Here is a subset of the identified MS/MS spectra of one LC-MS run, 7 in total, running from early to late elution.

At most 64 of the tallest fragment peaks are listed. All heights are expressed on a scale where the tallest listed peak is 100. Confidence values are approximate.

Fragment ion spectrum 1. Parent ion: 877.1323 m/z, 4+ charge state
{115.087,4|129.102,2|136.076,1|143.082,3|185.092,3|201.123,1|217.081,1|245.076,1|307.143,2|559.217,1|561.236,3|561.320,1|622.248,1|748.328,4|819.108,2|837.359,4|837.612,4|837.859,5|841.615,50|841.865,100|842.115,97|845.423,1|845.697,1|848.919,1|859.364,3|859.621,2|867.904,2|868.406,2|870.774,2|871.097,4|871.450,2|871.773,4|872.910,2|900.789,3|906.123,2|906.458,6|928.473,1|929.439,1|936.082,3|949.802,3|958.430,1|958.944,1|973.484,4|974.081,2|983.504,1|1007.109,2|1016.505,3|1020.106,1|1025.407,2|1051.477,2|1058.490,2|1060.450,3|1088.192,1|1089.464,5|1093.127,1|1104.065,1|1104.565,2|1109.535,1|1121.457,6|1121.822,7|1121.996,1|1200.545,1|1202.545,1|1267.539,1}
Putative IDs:
1) AAPSC(+57.02)VDASIVEQKWWC(+57.02)HMQPC(+57.02)LEGEEC(+57.02)K 90%
Share of listed intensity explained: 76%; Stretches of unproven order: P3-S4, D7-S9, V11-E12, W15-Q20, P21-E24, G25-E27, C28-K29
Interpreted peaks:
{115.087,4 = a2|129.102,2 = y1-H2O|136.076,1 = ?|143.082,3 = b2|185.092,3 = ?|201.123,1 = ?|217.081,1 = ?|245.076,1 = ?|307.143,2 = y2|559.217,1 = ?|561.236,3 = y9++|561.320,1 = ?|622.248,1 = y5|748.328,4 = ?|819.108,2 = ?|837.359,4 = ?|837.612,4 = ?|837.859,5 = ?|841.615,50 = y27++++|841.865,100 = y27++++ 13C|842.115,97 = y27++++ 13C2|845.423,1 = ?|845.697,1 = ?|848.919,1 = ?|859.364,3 = b9|859.621,2 = ?|867.904,2 = ?|868.406,2 = ?|870.774,2 = ?|871.097,4 = ?|871.450,2 = ?|871.773,4 = ?|872.910,2 = ?|900.789,3 = ?|906.123,2 = ?|906.458,6 = ?|928.473,1 = ?|929.439,1 = ?|936.082,3 = ?|949.802,3 = ?|958.430,1 = ?|958.944,1 = ?|973.484,4 = ?|974.081,2 = y23+++|983.504,1 = ?|1007.109,2 = y24+++|1016.505,3 = ?|1020.106,1 = ?|1025.407,2 = y15++|1051.477,2 = ?|1058.490,2 = ?|1060.450,3 = y25+++|1088.192,1 = ?|1089.464,5 = y16++|1093.127,1 = ?|1104.065,1 = ?|1104.565,2 = ?|1109.535,1 = ?|1121.457,6 = y9|1121.822,7 = y27+++|1121.996,1 = ?|1200.545,1 = b12|1202.545,1 = ?|1267.539,1 = y19++}

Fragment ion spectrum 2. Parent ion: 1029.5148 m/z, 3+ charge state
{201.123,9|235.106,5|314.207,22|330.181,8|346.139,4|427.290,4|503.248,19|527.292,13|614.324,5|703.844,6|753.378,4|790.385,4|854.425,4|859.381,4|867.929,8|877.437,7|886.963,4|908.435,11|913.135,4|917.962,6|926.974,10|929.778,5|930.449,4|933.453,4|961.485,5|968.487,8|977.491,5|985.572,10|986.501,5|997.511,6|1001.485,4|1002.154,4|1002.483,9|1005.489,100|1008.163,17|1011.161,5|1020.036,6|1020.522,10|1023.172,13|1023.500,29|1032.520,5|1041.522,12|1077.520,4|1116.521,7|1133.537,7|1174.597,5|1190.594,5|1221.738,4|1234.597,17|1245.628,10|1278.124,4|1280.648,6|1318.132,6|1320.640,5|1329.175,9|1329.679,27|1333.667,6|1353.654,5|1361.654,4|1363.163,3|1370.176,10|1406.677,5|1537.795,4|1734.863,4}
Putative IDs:
1) FSIPSPTFSKSSSAISEVTQPPSYEDAVK 90%
Share of listed intensity explained: 53%; Stretches of unproven order: F1-S2, P4-S5, P6-F8, S9-S13, A14-I15, S16-E17, P22-K29
Interpreted peaks:
{201.123,9 = int SI|235.106,5 = b2|314.207,22 = ?|330.181,8 = b3-H2O|346.139,4 = ?|427.290,4 = ?|503.248,19 = y9++|527.292,13 = ?|614.324,5 = ?|703.844,6 = b14-H2O++|753.378,4 = ?|790.385,4 = ?|854.425,4 = ?|859.381,4 = ?|867.929,8 = ?|877.437,7 = b8|886.963,4 = ?|908.435,11 = y8|913.135,4 = ?|917.962,6 = b18-H2O++|926.974,10 = b18++|929.778,5 = ?|930.449,4 = ?|933.453,4 = ?|961.485,5 = ?|968.487,8 = b19-H2O++|977.491,5 = b19++|985.572,10 = ?|986.501,5 = ?|997.511,6 = ?|1001.485,4 = ?|1002.154,4 = ?|1002.483,9 = ?|1005.489,100 = y9|1008.163,17 = ?|1011.161,5 = ?|1020.036,6 = ?|1020.522,10 = ?|1023.172,13 = ?|1023.500,29 = p-H2O+++|1032.520,5 = b20-H2O++|1041.522,12 = b20++|1077.520,4 = ?|1116.521,7 = y10-NH3|1133.537,7 = y10|1174.597,5 = ?|1190.594,5 = ?|1221.738,4 = ?|1234.597,17 = y11|1245.628,10 = ?|1278.124,4 = y24++|1280.648,6 = ?|1318.132,6 = ?|1320.640,5 = ?|1329.175,9 = ?|1329.679,27 = ?|1333.667,6 = y12|1353.654,5 = b13|1361.654,4 = y26-NH3++|1363.163,3 = ?|1370.176,10 = y26++|1406.677,5 = b14-H2O|1537.795,4 = b15|1734.863,4 = ?}

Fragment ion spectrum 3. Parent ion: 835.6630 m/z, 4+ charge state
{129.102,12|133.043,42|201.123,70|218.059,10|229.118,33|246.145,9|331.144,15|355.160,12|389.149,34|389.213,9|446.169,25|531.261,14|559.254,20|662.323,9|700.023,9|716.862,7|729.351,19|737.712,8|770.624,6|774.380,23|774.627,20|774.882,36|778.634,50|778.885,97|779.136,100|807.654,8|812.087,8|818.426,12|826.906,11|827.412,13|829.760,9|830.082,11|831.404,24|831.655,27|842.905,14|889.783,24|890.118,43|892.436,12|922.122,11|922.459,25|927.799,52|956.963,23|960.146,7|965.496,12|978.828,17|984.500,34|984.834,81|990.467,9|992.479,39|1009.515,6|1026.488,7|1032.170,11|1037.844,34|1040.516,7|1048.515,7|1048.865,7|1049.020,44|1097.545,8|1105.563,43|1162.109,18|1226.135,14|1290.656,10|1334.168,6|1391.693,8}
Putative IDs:
1) DLC(+57.02)GLNSEQILLAEVHDSNIKNFPQDNQK 99%
Share of listed intensity explained: 82%; Stretches of unproven order: D1-L2, S18-K21, N22-F23, P24-D26, N27-K29
Interpreted peaks:
{129.102,12 = y1-H2O|133.043,42 = imm. C(cam)|201.123,70 = a2|218.059,10 = int C(+57.02)G|229.118,33 = b2|246.145,9 = ?|331.144,15 = int LC(+57.02)G|355.160,12 = ?|389.149,34 = b3|389.213,9 = y3|446.169,25 = b4|531.261,14 = a5|559.254,20 = b5|662.323,9 = ?|700.023,9 = ?|716.862,7 = y12++|729.351,19 = y6|737.712,8 = ?|770.624,6 = ?|774.380,23 = y13++|774.627,20 = ?|774.882,36 = y13++ 13C|778.634,50 = y27++++|778.885,97 = y27++++ 13C|779.136,100 = y27++++ 13C2|807.654,8 = ?|812.087,8 = ?|818.426,12 = ?|826.906,11 = ?|827.412,13 = ?|829.760,9 = ?|830.082,11 = ?|831.404,24 = p-NH3++++|831.655,27 = p-NH3++++ 13C|842.905,14 = y14++|889.783,24 = y23+++|890.118,43 = y23+++ 13C|892.436,12 = y15++|922.122,11 = ?|922.459,25 = ?|927.799,52 = y24+++|956.963,23 = y16++|960.146,7 = ?|965.496,12 = y25+++|978.828,17 = ?|984.500,34 = y26+++|984.834,81 = y26+++ 13C|990.467,9 = y8|992.479,39 = y17++|1009.515,6 = ?|1026.488,7 = ?|1032.170,11 = ?|1037.844,34 = y27+++|1040.516,7 = y18-NH3++|1048.515,7 = ?|1048.865,7 = ?|1049.020,44 = y18++|1097.545,8 = ?|1105.563,43 = y19++|1162.109,18 = y20++|1226.135,14 = y21++|1290.656,10 = y22++|1334.168,6 = y23++|1391.693,8 = ?}

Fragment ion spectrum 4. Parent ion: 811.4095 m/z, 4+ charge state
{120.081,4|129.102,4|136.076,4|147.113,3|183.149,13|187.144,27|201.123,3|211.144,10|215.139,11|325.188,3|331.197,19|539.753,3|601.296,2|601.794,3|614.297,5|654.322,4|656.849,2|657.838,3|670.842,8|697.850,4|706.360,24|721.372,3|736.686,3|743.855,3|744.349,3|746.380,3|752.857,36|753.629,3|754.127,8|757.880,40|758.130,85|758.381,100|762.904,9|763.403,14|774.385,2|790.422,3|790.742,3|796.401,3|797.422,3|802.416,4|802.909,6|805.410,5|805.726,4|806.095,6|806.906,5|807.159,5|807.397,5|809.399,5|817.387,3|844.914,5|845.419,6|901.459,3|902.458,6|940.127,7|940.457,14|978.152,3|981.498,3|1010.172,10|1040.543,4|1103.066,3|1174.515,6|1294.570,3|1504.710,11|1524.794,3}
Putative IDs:
1) TLPINYRPPSNMGIAIPLTDNFYHADPSK 90%
Share of listed intensity explained: 69%; Stretches of unproven order: T1-L2, P3-I4, N5-G13, P17-L18, T19-D20, N21-F22, H24-D26, P27-S28
Interpreted peaks:
{120.081,4 = imm. F|129.102,4 = y1-H2O|136.076,4 = imm. Y|147.113,3 = y1|183.149,13 = ?|187.144,27 = a2|201.123,3 = ?|211.144,10 = ?|215.139,11 = b2|325.188,3 = int PIN|331.197,19 = y3|539.753,3 = y9++|601.296,2 = ?|601.794,3 = ?|614.297,5 = ?|654.322,4 = y6|656.849,2 = ?|657.838,3 = ?|670.842,8 = ?|697.850,4 = ?|706.360,24 = ?|721.372,3 = b13++|736.686,3 = ?|743.855,3 = y13-H2O++|744.349,3 = y13-NH3++|746.380,3 = ?|752.857,36 = y13++|753.629,3 = ?|754.127,8 = ?|757.880,40 = y27++++|758.130,85 = y27++++ 13C|758.381,100 = y27++++ 13C2|762.904,9 = ?|763.403,14 = ?|774.385,2 = ?|790.422,3 = ?|790.742,3 = ?|796.401,3 = ?|797.422,3 = ?|802.416,4 = ?|802.909,6 = ?|805.410,5 = ?|805.726,4 = ?|806.095,6 = ?|806.906,5 = p-H2O++++|807.159,5 = p-NH3++++|807.397,5 = ?|809.399,5 = y14++|817.387,3 = y7|844.914,5 = y15++|845.419,6 = y15++ 13C|901.459,3 = y16++|902.458,6 = ?|940.127,7 = y25+++|940.457,14 = y25+++ 13C|978.152,3 = ?|981.498,3 = ?|1010.172,10 = y27+++|1040.543,4 = ?|1103.066,3 = ?|1174.515,6 = ?|1294.570,3 = y11|1504.710,11 = y13|1524.794,3 = ?}

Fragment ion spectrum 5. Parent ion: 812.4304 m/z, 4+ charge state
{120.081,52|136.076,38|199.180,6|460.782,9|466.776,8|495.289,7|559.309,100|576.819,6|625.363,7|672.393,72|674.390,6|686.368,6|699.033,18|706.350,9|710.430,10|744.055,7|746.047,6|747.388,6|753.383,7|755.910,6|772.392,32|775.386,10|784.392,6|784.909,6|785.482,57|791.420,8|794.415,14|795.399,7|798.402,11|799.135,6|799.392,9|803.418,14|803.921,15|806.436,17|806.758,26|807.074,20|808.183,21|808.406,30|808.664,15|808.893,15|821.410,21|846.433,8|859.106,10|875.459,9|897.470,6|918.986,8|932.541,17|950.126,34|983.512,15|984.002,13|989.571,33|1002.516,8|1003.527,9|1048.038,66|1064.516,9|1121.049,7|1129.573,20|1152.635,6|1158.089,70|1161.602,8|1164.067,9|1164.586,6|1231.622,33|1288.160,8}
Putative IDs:
1) PNVKTAVPLSLESYHISEEYGFLLPDSLK 90%
Share of listed intensity explained: 68%; Stretches of unproven order: P1-V7, P8-L9, L11-E12, S13-S17, P25-K29
Interpreted peaks:
{120.081,52 = imm. F|136.076,38 = imm. Y|199.180,6 = ?|460.782,9 = b9++|466.776,8 = y8++|495.289,7 = y9++|559.309,100 = y5|576.819,6 = y10++|625.363,7 = b12++|672.393,72 = y6|674.390,6 = ?|686.368,6 = ?|699.033,18 = b19+++|706.350,9 = ?|710.430,10 = b7|744.055,7 = ?|746.047,6 = ?|747.388,6 = y19+++|753.383,7 = b20+++|755.910,6 = ?|772.392,32 = b21+++|775.386,10 = ?|784.392,6 = ?|784.909,6 = ?|785.482,57 = y7|791.420,8 = ?|794.415,14 = ?|795.399,7 = ?|798.402,11 = ?|799.135,6 = ?|799.392,9 = ?|803.418,14 = ?|803.921,15 = ?|806.436,17 = ?|806.758,26 = ?|807.074,20 = ?|808.183,21 = p-NH3++++|808.406,30 = ?|808.664,15 = ?|808.893,15 = ?|821.410,21 = b22+++|846.433,8 = y22+++|859.106,10 = b23+++|875.459,9 = ?|897.470,6 = ?|918.986,8 = b17++|932.541,17 = y8|950.126,34 = ?|983.512,15 = b18++|984.002,13 = ?|989.571,33 = y9|1002.516,8 = ?|1003.527,9 = ?|1048.038,66 = b19++|1064.516,9 = ?|1121.049,7 = b20-NH3++|1129.573,20 = b20++|1152.635,6 = y10|1158.089,70 = b21++|1161.602,8 = ?|1164.067,9 = y20++|1164.586,6 = ?|1231.622,33 = b22++|1288.160,8 = b23++}

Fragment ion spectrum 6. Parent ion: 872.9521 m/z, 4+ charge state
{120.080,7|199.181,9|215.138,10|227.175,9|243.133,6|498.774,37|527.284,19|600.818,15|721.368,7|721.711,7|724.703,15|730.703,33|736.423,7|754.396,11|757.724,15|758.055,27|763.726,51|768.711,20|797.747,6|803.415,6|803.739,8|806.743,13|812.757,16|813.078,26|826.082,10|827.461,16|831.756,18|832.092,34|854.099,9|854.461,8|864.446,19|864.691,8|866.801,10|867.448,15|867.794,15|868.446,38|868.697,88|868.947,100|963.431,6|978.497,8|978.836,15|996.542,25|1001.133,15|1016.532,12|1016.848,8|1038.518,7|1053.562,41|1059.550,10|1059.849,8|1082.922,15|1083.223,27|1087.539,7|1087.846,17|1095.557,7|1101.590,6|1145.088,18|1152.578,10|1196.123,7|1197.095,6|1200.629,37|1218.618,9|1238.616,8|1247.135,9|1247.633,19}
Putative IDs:
1) ELAELGWKFLNLMHHNQQVFGPYYAEILK 90%
Share of listed intensity explained: 62%; Stretches of unproven order: E1-L2, A3-L5, G6-Q18, P22-Y23, Y24-K29
Interpreted peaks:
{120.080,7 = imm. F|199.181,9 = int IL-CO|215.138,10 = a2|227.175,9 = int IL|243.133,6 = b2|498.774,37 = y8++|527.284,19 = y9++|600.818,15 = y10++|721.368,7 = ?|721.711,7 = ?|724.703,15 = ?|730.703,33 = b18+++|736.423,7 = y6|754.396,11 = ?|757.724,15 = ?|758.055,27 = ?|763.726,51 = b19+++|768.711,20 = ?|797.747,6 = ?|803.415,6 = ?|803.739,8 = ?|806.743,13 = ?|812.757,16 = b20+++|813.078,26 = ?|826.082,10 = ?|827.461,16 = ?|831.756,18 = b21+++|832.092,34 = b21+++ 13C|854.099,9 = ?|854.461,8 = ?|864.446,19 = ?|864.691,8 = ?|866.801,10 = ?|867.448,15 = ?|867.794,15 = ?|868.446,38 = p-H2O++++|868.697,88 = p-NH3++++|868.947,100 = p-NH3++++ 13C|963.431,6 = ?|978.497,8 = y24+++|978.836,15 = y24+++ 13C|996.542,25 = y8|1001.133,15 = ?|1016.532,12 = ?|1016.848,8 = ?|1038.518,7 = ?|1053.562,41 = y9|1059.550,10 = ?|1059.849,8 = ?|1082.922,15 = ?|1083.223,27 = ?|1087.539,7 = ?|1087.846,17 = ?|1095.557,7 = b18++|1101.590,6 = ?|1145.088,18 = b19++|1152.578,10 = ?|1196.123,7 = ?|1197.095,6 = ?|1200.629,37 = y10|1218.618,9 = b20++|1238.616,8 = b21-NH3++|1247.135,9 = b21++|1247.633,19 = b21++ 13C}

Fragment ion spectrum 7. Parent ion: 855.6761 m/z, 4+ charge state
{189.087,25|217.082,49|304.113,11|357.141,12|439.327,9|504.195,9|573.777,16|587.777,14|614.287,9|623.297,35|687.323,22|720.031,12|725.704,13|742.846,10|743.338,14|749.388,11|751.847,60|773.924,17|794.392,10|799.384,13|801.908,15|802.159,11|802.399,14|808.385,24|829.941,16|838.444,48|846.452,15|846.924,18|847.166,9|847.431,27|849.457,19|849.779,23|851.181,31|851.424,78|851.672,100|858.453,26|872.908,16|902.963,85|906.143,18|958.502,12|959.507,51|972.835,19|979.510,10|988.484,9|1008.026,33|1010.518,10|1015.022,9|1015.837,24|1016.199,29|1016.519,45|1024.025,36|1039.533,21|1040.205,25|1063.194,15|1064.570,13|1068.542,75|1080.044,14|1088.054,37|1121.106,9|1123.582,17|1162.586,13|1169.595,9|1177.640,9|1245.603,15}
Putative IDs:
1) SESAESLRQWAQELEENLNELTHIHQSLK 90%
Share of listed intensity explained: 69%; Stretches of unproven order: S1-E2, S6-L7, R8-Q9, N17-K29
Interpreted peaks:
{189.087,25 = a2|217.082,49 = b2|304.113,11 = b3|357.141,12 = b4-H2O|439.327,9 = ?|504.195,9 = b5|573.777,16 = ?|587.777,14 = b10++|614.287,9 = b11-H2O++|623.297,35 = b11++|687.323,22 = b12++|720.031,12 = ?|725.704,13 = y18+++|742.846,10 = b13-H2O++|743.338,14 = b13-NH3++|749.388,11 = y19+++|751.847,60 = b13++|773.924,17 = y13++|794.392,10 = ?|799.384,13 = b14-H2O++|801.908,15 = ?|802.159,11 = ?|802.399,14 = ?|808.385,24 = b14++|829.941,16 = y14-NH3++|838.444,48 = y14++|846.452,15 = ?|846.924,18 = ?|847.166,9 = ?|847.431,27 = ?|849.457,19 = ?|849.779,23 = ?|851.181,31 = p-H2O++++|851.424,78 = p-NH3++++|851.672,100 = p-NH3++++ 13C|858.453,26 = ?|872.908,16 = b15++|902.963,85 = y15++|906.143,18 = y22+++|958.502,12 = ?|959.507,51 = y16++|972.835,19 = y24+++|979.510,10 = ?|988.484,9 = b9|1008.026,33 = ?|1010.518,10 = ?|1015.022,9 = y17-H2O++|1015.837,24 = y25+++|1016.199,29 = ?|1016.519,45 = ?|1024.025,36 = y17++|1039.533,21 = y26+++|1040.205,25 = ?|1063.194,15 = ?|1064.570,13 = ?|1068.542,75 = y27+++|1080.044,14 = ?|1088.054,37 = y18++|1121.106,9 = ?|1123.582,17 = y19++|1162.586,13 = ?|1169.595,9 = ?|1177.640,9 = ?|1245.603,15 = b11}

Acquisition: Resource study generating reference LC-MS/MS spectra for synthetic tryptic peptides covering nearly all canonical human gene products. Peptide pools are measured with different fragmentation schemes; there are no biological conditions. The sample: run type: standard. Fragmentation method: HCD. No biological sample was used; the peptides were synthesised.